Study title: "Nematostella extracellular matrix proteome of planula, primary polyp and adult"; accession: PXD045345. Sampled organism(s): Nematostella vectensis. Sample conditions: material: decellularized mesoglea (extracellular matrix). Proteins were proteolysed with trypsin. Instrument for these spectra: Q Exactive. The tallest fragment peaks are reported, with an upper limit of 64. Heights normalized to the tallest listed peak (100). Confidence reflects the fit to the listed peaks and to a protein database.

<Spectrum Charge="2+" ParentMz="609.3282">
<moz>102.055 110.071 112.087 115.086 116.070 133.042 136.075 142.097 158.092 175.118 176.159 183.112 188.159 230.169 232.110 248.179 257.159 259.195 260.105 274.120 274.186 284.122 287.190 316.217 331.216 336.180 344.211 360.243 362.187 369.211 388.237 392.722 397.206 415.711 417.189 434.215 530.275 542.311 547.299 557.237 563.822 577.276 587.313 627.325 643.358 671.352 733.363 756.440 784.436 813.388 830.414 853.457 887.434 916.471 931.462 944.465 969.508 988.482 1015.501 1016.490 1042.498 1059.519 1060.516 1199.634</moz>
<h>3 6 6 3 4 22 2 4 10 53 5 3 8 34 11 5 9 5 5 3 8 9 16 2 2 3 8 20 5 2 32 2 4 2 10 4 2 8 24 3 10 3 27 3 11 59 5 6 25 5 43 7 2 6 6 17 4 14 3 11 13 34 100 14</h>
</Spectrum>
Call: (+229.16)-GTPGEIC(+57.02)VR
P(correct): 0.99
Chemical formula: C48[13C]4H89N14[15N]O16S
Calculated mass: 1216.6437 Da
Intensity explained: 61%
Backbone bonds with an ion: 8 of 8
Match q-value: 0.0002
Peak annotations:
b5 671.35
y1 175.12
y7 830.41
cleaved tag 230.17
b2 388.24
b6 784.44
y4 547.30
immonium C(cam) 133.04
a2 360.24
b7 944.47
b1 287.19
a5 643.36
int(C(+57.02)V-CO) 232.11
y3-NH3 417.19
y1-NH3 158.09
y2-NH3 257.16
int(PGE) 284.12
b4 542.31
y2 274.19
y8 931.46
a7 916.47
immonium R-NH3 112.09
a6 756.44
y7-NH3 813.39
int(C(+57.02)V) 260.11
a1 259.20
y6 733.36
y3 434.22
int(PGEI) 397.21
immonium E 102.06
int(IC(+57.02)) 274.12
int(PGEIC(+57.02)) 557.24
y7^2 415.71
y4-NH3 530.28